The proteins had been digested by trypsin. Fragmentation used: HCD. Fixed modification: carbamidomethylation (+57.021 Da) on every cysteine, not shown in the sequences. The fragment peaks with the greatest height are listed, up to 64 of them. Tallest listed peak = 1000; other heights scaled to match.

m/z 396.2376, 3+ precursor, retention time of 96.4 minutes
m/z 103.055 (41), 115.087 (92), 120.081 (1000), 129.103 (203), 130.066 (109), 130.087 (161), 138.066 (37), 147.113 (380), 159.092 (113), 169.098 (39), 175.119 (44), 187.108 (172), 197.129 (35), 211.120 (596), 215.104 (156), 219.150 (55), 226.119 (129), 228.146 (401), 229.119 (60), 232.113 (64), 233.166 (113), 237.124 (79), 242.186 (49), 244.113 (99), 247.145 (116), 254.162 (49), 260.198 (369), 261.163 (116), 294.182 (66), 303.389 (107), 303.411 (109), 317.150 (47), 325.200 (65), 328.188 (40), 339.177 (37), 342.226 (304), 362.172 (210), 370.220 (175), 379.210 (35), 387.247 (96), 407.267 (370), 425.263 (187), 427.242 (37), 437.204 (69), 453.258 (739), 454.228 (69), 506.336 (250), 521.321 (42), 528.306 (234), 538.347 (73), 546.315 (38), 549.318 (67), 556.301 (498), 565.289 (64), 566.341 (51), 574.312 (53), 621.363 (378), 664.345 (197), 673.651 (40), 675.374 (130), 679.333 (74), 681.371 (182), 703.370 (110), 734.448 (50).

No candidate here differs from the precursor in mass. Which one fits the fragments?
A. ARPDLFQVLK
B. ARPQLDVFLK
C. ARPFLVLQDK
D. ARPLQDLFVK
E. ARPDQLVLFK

B, peptide ARPQLDVFLK.

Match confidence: 99%
Ions assigned: F immonium (120.081) | y1-H2O (129.103) | y1-NH3 (130.087) | y1 (147.113) | DV-CO internal (187.108) | b2-NH3 (211.120) | DV internal (215.104) | VF-CO internal (219.150) | PQ internal (226.119) | b2 (228.146) | LD internal (229.119) | FL-CO internal (233.166) | y2-H2O (242.186) | VF internal (247.145) | RP internal (254.162) | y2 (260.198) | FL internal (261.163) | b3 (325.200) | LDV internal (328.188) | DVF internal (362.172) | y3 (407.267) | a4 (425.263) | b4 (453.258) | PQLD internal (454.228) | y4 (506.336) | a5 (538.347) | b5-NH3 (549.318) | b5 (566.341) | y5 (621.363) | b6-NH3 (664.345) | b6 (681.371) | y6 (734.448)